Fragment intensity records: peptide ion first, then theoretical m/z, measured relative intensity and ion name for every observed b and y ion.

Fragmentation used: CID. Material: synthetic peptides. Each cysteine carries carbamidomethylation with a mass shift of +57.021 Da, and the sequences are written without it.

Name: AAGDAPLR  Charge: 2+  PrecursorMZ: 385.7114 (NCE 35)
	add_peak(143.081, 25) b2
	add_peak(175.119, 22) y1
	add_peak(200.103, 6) b3
	add_peak(288.203, 3) y2
	add_peak(314.674, 23) y6 2+
	add_peak(315.130, 23) b4
	add_peak(350.193, 20) y7 2+
	add_peak(385.256, 1) y3
	add_peak(386.167, 1) b5
	add_peak(456.293, 29) y4
	add_peak(483.220, 2) b6
	add_peak(571.320, 12) y5
	add_peak(596.304, 3) b7
	add_peak(628.341, 100) y6
	add_peak(699.378, 3) y7

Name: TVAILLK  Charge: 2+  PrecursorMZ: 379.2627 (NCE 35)
	add_peak(147.113, 1) y1
	add_peak(201.123, 30) b2
	add_peak(260.197, 1) y2
	add_peak(272.160, 2) b3
	add_peak(279.205, 1) y5 2+
	add_peak(328.739, 1) y6 2+
	add_peak(373.281, 2) y3
	add_peak(385.245, 1) b4
	add_peak(486.365, 3) y4
	add_peak(498.329, 1) b5
	add_peak(557.402, 100) y5
	add_peak(611.413, 1) b6
	add_peak(656.471, 1) y6

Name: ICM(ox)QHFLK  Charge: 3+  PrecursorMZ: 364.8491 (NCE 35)
	add_peak(147.113, 3) y1
	add_peak(204.136, 1) y3 2+
	add_peak(260.197, 2) y2
	add_peak(272.666, 1) y4 2+
	add_peak(274.122, 3) b2
	add_peak(343.641, 33) b5 2+
	add_peak(407.265, 5) y3
	add_peak(410.213, 16) y6 2+
	add_peak(417.175, 5) b6 2+
	add_peak(421.157, 1) b3
	add_peak(473.717, 2) b7 2+
	add_peak(490.228, 100) y7 2+
	add_peak(544.324, 1) y4
	add_peak(549.216, 1) b4
	add_peak(672.383, 1) y5
	add_peak(686.275, 1) b5
	add_peak(819.418, 1) y6
	add_peak(833.343, 2) b6

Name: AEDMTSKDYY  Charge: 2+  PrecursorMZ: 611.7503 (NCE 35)
	add_peak(182.081, 15) y1
	add_peak(201.087, 8) b2
	add_peak(316.114, 18) b3
	add_peak(338.153, 1) y5 2+
	add_peak(345.145, 12) y2
	add_peak(382.168, 1) b7 2+
	add_peak(439.682, 2) b8 2+
	add_peak(447.154, 8) b4
	add_peak(454.197, 1) y7 2+
	add_peak(460.171, 2) y3
	add_peak(511.710, 4) y8 2+
	add_peak(521.213, 26) b9 2+
	add_peak(548.202, 10) b5
	add_peak(576.232, 4) y9 2+
	add_peak(588.266, 17) y4
	add_peak(635.234, 4) b6
	add_peak(675.298, 22) y5
	add_peak(763.329, 6) b7
	add_peak(776.346, 34) y6
	add_peak(878.356, 18) b8
	add_peak(907.387, 10) y7
	add_peak(1022.414, 31) y8
	add_peak(1041.419, 100) b9
	add_peak(1151.456, 1) y9

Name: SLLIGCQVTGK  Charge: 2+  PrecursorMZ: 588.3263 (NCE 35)
	add_peak(201.123, 15) b2
	add_peak(204.134, 7) y2
	add_peak(305.182, 12) y3
	add_peak(314.207, 43) b3
	add_peak(375.184, 1) y7 2+
	add_peak(404.250, 5) y4
	add_peak(427.292, 27) b4
	add_peak(431.726, 5) y8 2+
	add_peak(484.313, 13) b5
	add_peak(488.268, 48) y9 2+
	add_peak(532.309, 10) y5
	add_peak(644.344, 4) b6
	add_peak(692.340, 16) y6
	add_peak(749.361, 100) y7
	add_peak(772.402, 4) b7
	add_peak(862.445, 46) y8
	add_peak(871.471, 15) b8
	add_peak(972.518, 14) b9
	add_peak(975.529, 13) y9
	add_peak(1029.540, 6) b10
	add_peak(1088.613, 1) y10

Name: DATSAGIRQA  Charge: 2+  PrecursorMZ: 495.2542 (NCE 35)
	add_peak(187.071, 5) b2
	add_peak(218.114, 8) y2
	add_peak(288.119, 14) b3
	add_peak(308.182, 1) y6 2+
	add_peak(351.698, 1) y7 2+
	add_peak(374.215, 64) y3
	add_peak(375.151, 14) b4
	add_peak(386.701, 2) b8 2+
	add_peak(402.222, 39) y8 2+
	add_peak(437.741, 1) y9 2+
	add_peak(446.188, 33) b5
	add_peak(450.730, 41) b9 2+
	add_peak(487.299, 20) y4
	add_peak(503.210, 4) b6
	add_peak(544.320, 100) y5
	add_peak(615.357, 30) y6
	add_peak(616.294, 39) b7
	add_peak(702.389, 36) y7
	add_peak(772.395, 32) b8
	add_peak(803.437, 10) y8
	add_peak(900.453, 1) b9

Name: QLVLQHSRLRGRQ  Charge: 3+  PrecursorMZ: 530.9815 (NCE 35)
	add_peak(152.092, 1) y2 2+
	add_peak(180.603, 1) y3 2+
	add_peak(242.150, 12) b2
	add_peak(315.196, 4) y5 2+
	add_peak(341.218, 8) b3
	add_peak(360.199, 6) y3
	add_peak(360.214, 6) b6 2+
	add_peak(393.246, 2) y6 2+
	add_peak(403.730, 2) b7 2+
	add_peak(436.762, 6) y7 2+
	add_peak(454.302, 2) b4
	add_peak(481.780, 7) b8 2+
	add_peak(505.292, 30) y8 2+
	add_peak(516.300, 100) y4
	add_peak(538.322, 2) b9 2+
	add_peak(569.321, 8) y9 2+
	add_peak(582.361, 3) b5
	add_peak(616.373, 7) b10 2+
	add_peak(625.863, 23) y10 2+
	add_peak(629.384, 3) y5
	add_peak(675.397, 48) y11 2+
	add_peak(719.420, 3) b6
	add_peak(722.934, 32) b12 2+
	add_peak(731.939, 26) y12 2+
	add_peak(785.485, 2) y6
	add_peak(806.452, 1) b7
	add_peak(962.553, 1) b8
	add_peak(1075.637, 1) b9
	add_peak(1231.738, 1) b10

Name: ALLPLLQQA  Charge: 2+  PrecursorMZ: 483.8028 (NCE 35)
	add_peak(185.128, 17) b2
	add_peak(218.114, 6) y2
	add_peak(298.213, 42) b3
	add_peak(346.172, 45) y3
	add_peak(395.265, 4) b4
	add_peak(459.256, 14) y4
	add_peak(508.349, 14) b5
	add_peak(572.340, 2) y5
	add_peak(621.433, 69) b6
	add_peak(669.393, 100) y6
	add_peak(749.492, 12) b7
	add_peak(782.477, 4) y7
	add_peak(877.551, 3) b8
	add_peak(895.561, 1) y8